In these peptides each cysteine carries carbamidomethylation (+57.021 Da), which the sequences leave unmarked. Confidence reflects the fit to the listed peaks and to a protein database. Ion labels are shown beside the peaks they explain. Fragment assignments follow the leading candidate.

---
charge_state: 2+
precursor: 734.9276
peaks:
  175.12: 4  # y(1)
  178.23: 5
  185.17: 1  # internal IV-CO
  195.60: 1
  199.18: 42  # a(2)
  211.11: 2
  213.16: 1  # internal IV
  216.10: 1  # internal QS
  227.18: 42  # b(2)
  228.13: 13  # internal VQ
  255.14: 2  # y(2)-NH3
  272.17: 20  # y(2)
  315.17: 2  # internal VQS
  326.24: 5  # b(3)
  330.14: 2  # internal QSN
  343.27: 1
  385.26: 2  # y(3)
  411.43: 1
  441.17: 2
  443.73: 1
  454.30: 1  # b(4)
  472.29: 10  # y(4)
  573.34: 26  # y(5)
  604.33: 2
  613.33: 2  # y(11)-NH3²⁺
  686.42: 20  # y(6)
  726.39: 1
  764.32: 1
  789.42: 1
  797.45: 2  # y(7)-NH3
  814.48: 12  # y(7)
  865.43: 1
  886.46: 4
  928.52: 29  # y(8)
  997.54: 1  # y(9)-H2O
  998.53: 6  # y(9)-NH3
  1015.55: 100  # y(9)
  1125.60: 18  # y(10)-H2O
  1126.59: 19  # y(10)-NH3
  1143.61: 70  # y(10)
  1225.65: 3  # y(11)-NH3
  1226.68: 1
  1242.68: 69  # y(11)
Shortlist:
1) LIVQSNQLTSLPR (very strong)
PTMs: none
Monoisotopic mass: 1467.8409 Da
Bonds covered: 11 of 12
Neutral mass: 1467.841 Da
Order not fixed by the main ion series: none

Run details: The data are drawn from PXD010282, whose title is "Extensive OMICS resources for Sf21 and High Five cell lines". Organisms in this study: Spodoptera frugiperda and Trichoplusia ni. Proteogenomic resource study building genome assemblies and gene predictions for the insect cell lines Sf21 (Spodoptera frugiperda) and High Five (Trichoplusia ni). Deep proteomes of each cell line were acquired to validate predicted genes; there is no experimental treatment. Sample details: strain: High Five; material: cells; extract: tryptic peptides, high pH reversed-phase prefractionated; method: MaxQuant Andromeda peak list, HCD FTMS. Protein digestion was performed with trypsin. Where isotope peaks gave a fragment's charge, it was converted to its singly charged m/z.